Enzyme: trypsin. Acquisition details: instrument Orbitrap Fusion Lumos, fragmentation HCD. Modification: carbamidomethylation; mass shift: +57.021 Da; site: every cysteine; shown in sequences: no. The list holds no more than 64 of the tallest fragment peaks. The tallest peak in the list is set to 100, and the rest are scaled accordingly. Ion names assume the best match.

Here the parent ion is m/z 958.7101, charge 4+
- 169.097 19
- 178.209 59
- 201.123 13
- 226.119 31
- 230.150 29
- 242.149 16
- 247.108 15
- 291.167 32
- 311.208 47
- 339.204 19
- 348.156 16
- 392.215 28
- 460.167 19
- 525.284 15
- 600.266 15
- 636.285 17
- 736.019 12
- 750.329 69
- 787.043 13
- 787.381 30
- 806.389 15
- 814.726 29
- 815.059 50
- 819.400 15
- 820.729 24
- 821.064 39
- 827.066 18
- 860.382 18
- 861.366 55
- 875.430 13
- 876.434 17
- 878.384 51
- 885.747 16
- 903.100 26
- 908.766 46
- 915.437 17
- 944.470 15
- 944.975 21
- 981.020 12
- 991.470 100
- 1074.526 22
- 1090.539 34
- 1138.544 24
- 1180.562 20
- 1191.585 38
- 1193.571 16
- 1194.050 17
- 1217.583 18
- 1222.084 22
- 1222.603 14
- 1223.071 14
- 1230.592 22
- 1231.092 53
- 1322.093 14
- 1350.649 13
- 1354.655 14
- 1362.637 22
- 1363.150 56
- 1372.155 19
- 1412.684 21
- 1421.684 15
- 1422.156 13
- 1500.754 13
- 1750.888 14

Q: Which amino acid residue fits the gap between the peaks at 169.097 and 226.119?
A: The spacing of 57.022 matches glycine (G), whose residue mass is 57.021.

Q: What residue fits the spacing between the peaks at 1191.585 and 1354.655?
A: The peaks are 163.070 apart, matching tyrosine (Y) with residue mass 163.063.

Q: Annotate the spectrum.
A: y3 291.17; y4 392.22; y6 636.29; y7 750.33; y8 878.38; y9 991.47; y10 1090.54; y11 1191.59; y12 1354.66; b2 169.10; b3 226.12; b4 339.20; b5 525.28; b13 1500.75; b14(2+) 819.40; b15 1750.89; b16(2+) 944.47; b20(2+) 1138.54; y8-H2O 860.38; y8-NH3 861.37; b22-H2O(2+) 1230.59; b24-H2O(2+) 1362.64; a4 311.21; internal VT 201.12; internal TK 230.15; internal LQ 242.15; internal NEDT 460.17; b16(2+) 13C 944.98; b22-H2O(2+) 13C 1231.09; b24-H2O(2+) 13C 1363.15

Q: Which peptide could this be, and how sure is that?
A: APGIWLLHCHVTDHIHAGMETTYTVLQNEDTKSG (prob. 99%)

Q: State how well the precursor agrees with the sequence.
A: Theoretical m/z = 958.7109, thus error = -0.8 ppm.

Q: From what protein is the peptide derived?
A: Ceruloplasmin (CP, A0A1D5QT32), residues 1032 to 1065.